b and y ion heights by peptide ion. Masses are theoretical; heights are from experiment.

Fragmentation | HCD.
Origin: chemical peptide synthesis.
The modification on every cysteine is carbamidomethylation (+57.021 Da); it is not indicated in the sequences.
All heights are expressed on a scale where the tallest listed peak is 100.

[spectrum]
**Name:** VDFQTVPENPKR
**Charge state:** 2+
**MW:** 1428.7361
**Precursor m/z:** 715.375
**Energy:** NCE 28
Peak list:
175.119	6% y1
215.103	4% b2
362.171	4% b3
370.706	1% y6++
400.267	4% y3
490.230	4% b4
514.310	4% y4
534.793	4% y9++
591.277	10% b5
608.328	16% y10++
643.352	2% y5
665.841	49% y11++
690.346	7% b6
740.405	100% y6
839.473	18% y7
916.441	1% b8
940.521	25% y8
1068.580	5% y9
1330.675	1% y11

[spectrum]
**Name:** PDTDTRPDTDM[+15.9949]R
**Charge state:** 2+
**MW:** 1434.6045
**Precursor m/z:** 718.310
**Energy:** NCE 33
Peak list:
175.119	3% y1
213.087	1% b2
322.154	24% y2
429.162	2% b4
504.232	16% y8++
538.229	5% y4
612.270	15% y10++
686.310	100% b6
750.309	2% y6
898.390	9% b8
1114.465	28% b10

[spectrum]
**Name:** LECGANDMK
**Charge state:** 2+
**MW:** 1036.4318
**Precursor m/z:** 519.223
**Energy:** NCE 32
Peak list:
147.113	97% y1
243.134	85% b2
278.153	78% y2
398.160	37% y7++
635.282	100% y6
924.355	42% y8

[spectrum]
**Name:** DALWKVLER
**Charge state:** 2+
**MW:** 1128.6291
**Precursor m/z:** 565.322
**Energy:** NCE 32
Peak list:
175.119	23% y1
187.071	33% b2
300.155	35% b3
304.162	7% y2
322.708	5% y5++
415.748	41% y6++
417.246	24% y3
472.290	32% y7++
486.235	11% b4
507.808	27% y8++
516.314	68% y4
614.330	1% b5
644.409	100% y5
713.398	6% b6
826.482	2% b7
830.488	74% y6
943.572	10% y7
955.525	1% b8

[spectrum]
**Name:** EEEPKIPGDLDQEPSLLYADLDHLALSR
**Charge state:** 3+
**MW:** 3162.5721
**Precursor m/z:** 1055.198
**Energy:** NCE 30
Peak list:
175.119	9% y1
259.092	13% b2
262.151	17% y2
348.711	7% y6++
375.235	19% y3
388.135	12% b3
446.272	27% y4
462.767	8% y8++
520.280	9% y9++
555.799	13% y10++
559.356	20% y5
612.293	2% b11++
613.283	19% b5
637.330	25% y11++
676.322	6% b12++
693.872	12% y12++
696.415	73% y6
726.367	94% b6
740.844	13% b13++
750.414	9% y13++
793.930	2% y14++
811.442	35% y7
823.420	2% b7
832.886	3% b15++
842.457	63% y15++
880.441	11% b8
889.428	7% b16++
906.978	3% y16++
924.526	35% y8
945.970	3% b17++
971.007	12% y17++
995.468	9% b9
1039.553	49% y9
1085.063	7% y19++
1108.552	6% b10
1110.590	74% y10
1171.087	3% y21++
1219.614	100% y22++
1223.579	17% b11
1273.654	96% y11
1276.156	7% y23++
1351.638	8% b12
1386.738	41% y12
1388.729	8% y25++
1480.680	23% b13
1499.822	3% y13
1586.854	3% y14
1683.906	35% y15

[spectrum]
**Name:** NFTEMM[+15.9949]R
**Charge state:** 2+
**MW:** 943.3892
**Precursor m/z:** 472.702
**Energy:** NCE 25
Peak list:
175.119	3% y1
262.119	20% b2
322.154	3% y2
342.146	2% y5++
363.166	4% b3
415.680	7% y6++
453.195	13% y3
582.237	29% y4
683.285	100% y5
830.354	4% y6

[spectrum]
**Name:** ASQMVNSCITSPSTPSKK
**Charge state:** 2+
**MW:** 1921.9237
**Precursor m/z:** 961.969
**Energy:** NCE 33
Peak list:
147.113	3% y1
275.208	6% y2
287.135	81% b3
362.240	3% y3
418.175	60% b4
459.293	90% y4
517.244	27% b5
560.340	14% y5
631.287	10% b6
646.829	3% y12++
703.851	3% y13++
718.319	3% b7
744.425	100% y7
753.385	5% y14++
818.905	5% y15++
831.457	45% y8
882.935	3% y16++
932.505	70% y9
1045.589	34% y10
1205.620	32% y11
1292.651	45% y12
1406.694	79% y13
1505.763	26% y14
1636.803	5% y15

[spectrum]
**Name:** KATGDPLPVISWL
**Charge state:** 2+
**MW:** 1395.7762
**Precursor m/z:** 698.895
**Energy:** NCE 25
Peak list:
132.102	3% y1
200.139	2% b2
301.187	1% b3
318.181	68% y2
358.208	2% b4
390.716	14% b8++
405.213	48% y3
440.250	13% b9++
473.235	16% b5
496.792	27% b10++
518.297	17% y4
540.308	33% b11++
570.288	1% b6
617.366	1% y5
633.348	22% b12++
683.372	58% b7
714.419	37% y6
780.425	2% b8
879.493	53% b9
924.555	5% y8
992.578	100% b10
1079.609	86% b11
1265.689	2% b12

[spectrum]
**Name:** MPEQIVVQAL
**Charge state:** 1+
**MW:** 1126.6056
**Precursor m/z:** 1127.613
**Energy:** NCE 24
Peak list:
486.202	7% b4
599.286	38% b5
698.354	72% b6
797.423	100% b7
925.481	81% b8
996.518	95% b9

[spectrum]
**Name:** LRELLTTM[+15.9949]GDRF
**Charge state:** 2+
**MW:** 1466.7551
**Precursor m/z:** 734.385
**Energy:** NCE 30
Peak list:
166.086	22% y1
270.192	24% b2
322.187	100% y2
399.235	15% b3
494.236	12% y4
512.319	5% b4
625.403	25% b5
651.845	34% b11++
677.843	14% y11++
742.319	7% y6
827.499	11% b7
843.367	23% y7
956.451	17% y8
974.534	9% b8
1069.535	9% y9
1146.582	36% b10
1198.577	24% y10

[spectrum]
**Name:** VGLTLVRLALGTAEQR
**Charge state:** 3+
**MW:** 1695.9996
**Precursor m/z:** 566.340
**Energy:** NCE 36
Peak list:
157.097	10% b2
175.119	12% y1
270.181	2% b3
303.178	31% y2
371.229	2% b4
432.220	6% y3
503.257	8% y4
557.820	4% y10++
604.305	7% y5
607.354	26% y11++
661.326	31% y6
663.896	42% y12++
714.420	83% y13++
761.951	3% b15++
770.962	26% y14++
774.410	12% y7
799.473	100% y15++
845.448	9% y8
923.604	7% b9
958.532	9% y9

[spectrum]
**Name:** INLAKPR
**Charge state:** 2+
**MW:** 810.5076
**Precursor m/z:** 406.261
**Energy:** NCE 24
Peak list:
175.119	3% y1
228.134	75% b2
236.156	1% y4++
272.172	22% y2
292.698	31% y5++
341.218	25% b3
349.719	100% y6++
400.267	23% y3
412.255	4% b4
471.304	79% y4
584.388	85% y5
698.431	38% y6